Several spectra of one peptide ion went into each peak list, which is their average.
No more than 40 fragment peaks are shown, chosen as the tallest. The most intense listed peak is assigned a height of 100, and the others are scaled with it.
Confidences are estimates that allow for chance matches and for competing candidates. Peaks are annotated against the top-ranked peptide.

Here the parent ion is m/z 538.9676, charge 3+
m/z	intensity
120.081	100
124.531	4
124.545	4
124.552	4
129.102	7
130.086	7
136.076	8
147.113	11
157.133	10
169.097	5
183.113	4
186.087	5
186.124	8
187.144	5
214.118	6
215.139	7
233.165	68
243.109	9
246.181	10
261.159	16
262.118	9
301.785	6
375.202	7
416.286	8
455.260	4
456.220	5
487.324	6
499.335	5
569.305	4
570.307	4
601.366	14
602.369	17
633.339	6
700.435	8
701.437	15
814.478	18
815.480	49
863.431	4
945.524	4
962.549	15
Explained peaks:
  129.102 y1-H2O
  130.086 y1-NH3
  147.113 y1
  157.133 a2
  633.339 y6
  863.431 y8
Best match: ALGANLVLTEGAK[+42.0106]GMK (tentative, 55%) or ALGANLVLTEGAKGMK[+42.0106] (doubtful, 5%)
The peaks do not settle the modification site.

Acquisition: Organism(s): Escherichia coli. The experiment used HCD for fragmentation.